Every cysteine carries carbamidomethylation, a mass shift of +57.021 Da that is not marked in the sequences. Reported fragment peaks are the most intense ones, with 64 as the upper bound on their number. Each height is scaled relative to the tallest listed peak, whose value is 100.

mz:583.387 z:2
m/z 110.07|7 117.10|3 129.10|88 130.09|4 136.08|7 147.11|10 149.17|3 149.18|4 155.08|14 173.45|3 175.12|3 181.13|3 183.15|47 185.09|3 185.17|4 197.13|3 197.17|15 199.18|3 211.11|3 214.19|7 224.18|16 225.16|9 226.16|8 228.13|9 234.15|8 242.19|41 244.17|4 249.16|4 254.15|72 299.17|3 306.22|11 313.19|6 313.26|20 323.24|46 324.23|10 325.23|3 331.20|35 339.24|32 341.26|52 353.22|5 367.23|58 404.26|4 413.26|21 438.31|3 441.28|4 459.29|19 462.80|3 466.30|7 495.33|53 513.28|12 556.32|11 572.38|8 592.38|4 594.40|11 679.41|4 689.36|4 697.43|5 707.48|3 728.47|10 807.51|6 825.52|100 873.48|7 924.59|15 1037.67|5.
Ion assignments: y8 = 825.52, y1-H2O = 129.10, int VPG = 254.15, int LVPG = 367.23, b5 = 495.33, b3 = 341.26, b3-H2O = 323.24, b2 = 242.19, y3 = 331.20, int LKP = 339.24, y8^2+ = 413.26, a3 = 313.26, y4 = 459.29, b2-H2O = 224.18, y9 = 924.59, int PG = 155.08, b6 = 594.40, y1 = 147.11, b3-NH3 = 324.23, y7 = 728.47, b2-NH3 = 225.16, y2 = 234.15, y5 = 572.38, int KP = 226.16, a2 = 214.19, y3-H2O = 313.19, y8-H2O = 807.51, y10 = 1037.67, int VPGV = 353.22, int PGVLKP = 592.38, y1-NH3 = 130.09, y4-H2O = 441.28, y8-H2O^2+ = 404.26, int VP = 197.13, b4 = 438.31, b7 = 707.48, y9^2+ = 462.80, int PS = 185.09
Candidate: KLVPGVLKPSK, 0.99
PTMs: none | Theoretical neutral mass: 1164.7594 Da | Intensity explained: 81% | Bond coverage: 10 of 10 | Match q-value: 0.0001 | Protein match: PTS system, N-acetylglucosamine-specific IIBC component (nagE, D5REM5) | Residues: 455-465 | Species: Fusobacterium nucleatum | Measured neutral mass: 1164.759 Da | Stretches of unproven order: none

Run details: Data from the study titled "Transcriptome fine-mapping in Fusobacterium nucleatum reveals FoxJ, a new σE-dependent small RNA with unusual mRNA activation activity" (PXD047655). The sample originates from Fusobacterium nucleatum subsp. nucleatum ATCC 23726. Conditions of this sample: strain: ATCC 23726; material: cells; genome: NZ_CP028109.1. Cleaved with trypsin. Acquisition: HCD on Orbitrap Fusion.